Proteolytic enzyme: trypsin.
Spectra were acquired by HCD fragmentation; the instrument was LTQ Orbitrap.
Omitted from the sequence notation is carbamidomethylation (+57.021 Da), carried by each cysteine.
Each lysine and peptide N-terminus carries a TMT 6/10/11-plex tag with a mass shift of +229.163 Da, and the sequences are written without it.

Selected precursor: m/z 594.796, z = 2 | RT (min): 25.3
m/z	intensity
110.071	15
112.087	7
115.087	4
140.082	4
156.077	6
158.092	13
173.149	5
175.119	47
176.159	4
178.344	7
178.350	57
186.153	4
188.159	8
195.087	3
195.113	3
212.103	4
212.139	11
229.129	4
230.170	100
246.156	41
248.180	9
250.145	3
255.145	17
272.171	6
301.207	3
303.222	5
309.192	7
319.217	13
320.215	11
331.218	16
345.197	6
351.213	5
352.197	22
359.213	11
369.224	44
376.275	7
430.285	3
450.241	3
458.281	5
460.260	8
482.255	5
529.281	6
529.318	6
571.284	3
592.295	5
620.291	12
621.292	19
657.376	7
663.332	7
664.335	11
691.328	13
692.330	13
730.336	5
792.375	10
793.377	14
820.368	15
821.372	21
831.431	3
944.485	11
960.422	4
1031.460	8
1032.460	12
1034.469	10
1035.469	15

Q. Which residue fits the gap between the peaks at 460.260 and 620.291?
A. Measured gap 160.031 versus residue mass 160.031: a match to cysteine (C) with carbamidomethylation.

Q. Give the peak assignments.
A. 175.119 y1 +R; 272.171 y2 +P; 369.224 y3 +P; 331.218 b1 +T; 460.260 b2 +E; 620.291 b3 +C; 691.328 b4 +A; 820.368 b5 +E; 158.092 y1-NH3; 255.145 y2-NH3; 351.213 y3-H2O; 352.197 y3-NH3; 303.222 a1; 592.295 a3; 663.332 a4; 792.375 a5; 112.087 imm(R-NH3); 230.170 cleaved tag

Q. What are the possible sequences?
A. TECAEPPR
Conf.: 99%

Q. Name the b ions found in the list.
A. b1, b2, b3, b4 and b5.